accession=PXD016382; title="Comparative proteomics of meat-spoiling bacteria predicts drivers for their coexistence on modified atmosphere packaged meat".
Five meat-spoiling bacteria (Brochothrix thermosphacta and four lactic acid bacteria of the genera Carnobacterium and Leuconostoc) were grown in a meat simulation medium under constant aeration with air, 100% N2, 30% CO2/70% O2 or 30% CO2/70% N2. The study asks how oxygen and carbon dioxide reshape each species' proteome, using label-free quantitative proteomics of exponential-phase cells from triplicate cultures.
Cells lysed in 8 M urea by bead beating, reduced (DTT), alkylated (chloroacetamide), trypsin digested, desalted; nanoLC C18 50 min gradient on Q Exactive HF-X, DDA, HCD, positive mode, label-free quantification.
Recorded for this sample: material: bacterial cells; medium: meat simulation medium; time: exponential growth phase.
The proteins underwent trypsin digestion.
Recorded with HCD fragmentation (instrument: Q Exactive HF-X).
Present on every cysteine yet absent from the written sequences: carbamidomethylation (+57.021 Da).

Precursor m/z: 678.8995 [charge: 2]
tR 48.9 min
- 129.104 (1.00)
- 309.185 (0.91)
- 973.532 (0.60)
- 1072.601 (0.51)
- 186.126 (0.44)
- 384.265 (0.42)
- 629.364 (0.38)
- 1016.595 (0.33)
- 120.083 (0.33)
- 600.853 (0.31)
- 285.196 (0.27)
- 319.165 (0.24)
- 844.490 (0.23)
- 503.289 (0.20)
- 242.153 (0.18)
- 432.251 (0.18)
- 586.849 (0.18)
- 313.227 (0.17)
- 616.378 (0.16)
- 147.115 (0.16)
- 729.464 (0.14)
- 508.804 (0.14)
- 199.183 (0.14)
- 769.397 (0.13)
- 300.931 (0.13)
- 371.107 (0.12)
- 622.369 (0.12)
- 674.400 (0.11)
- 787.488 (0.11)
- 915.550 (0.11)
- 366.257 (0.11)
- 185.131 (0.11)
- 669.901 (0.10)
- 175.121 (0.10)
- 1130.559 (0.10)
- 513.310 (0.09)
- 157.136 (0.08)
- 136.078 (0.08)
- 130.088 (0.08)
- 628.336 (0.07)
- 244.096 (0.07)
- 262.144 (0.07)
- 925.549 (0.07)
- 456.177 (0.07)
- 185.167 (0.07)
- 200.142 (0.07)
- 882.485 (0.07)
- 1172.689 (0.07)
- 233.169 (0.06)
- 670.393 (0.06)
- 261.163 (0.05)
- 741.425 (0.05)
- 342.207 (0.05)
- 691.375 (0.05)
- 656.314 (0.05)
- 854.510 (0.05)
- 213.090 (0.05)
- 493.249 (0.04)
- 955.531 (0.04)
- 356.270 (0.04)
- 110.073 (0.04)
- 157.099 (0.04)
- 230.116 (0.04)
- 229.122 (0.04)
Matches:
  VGKVEDILALGDK	99%
Modifications: none; Formula: C60H105N15O20; Monoisotopic mass: 1355.7660 Da; Protein: Polyribonucleotide nucleotidyltransferase (pnp, A0AAW9JXG9); Position in protein: 663-675; Protein's organism: Carnobacterium maltaromaticum; Residues whose order the peaks leave open: none
Fragment ions: 129.10: a2, 130.09: y1-NH3, 147.12: y1, 157.10: b2, 157.14: int LA-CO, 185.13: int LA, 186.13: int GK, 229.12: int VE, 242.15: int ALG, 262.14: y2, 285.20: b3, 319.17: y3, 342.21: int DIL, 356.27: a4, 366.26: b4-H2O, 384.27: b4, 432.25: y4, 503.29: y5, 513.31: b5, 600.85: y11++, 616.38: y6, 628.34: b6, 629.36: y12++, 670.39: precursor-NH3++, 729.46: y7, 741.43: b7, 844.49: y8, 854.51: b8, 925.55: b9, 955.53: y9-H2O, 973.53: y9, 1072.60: y10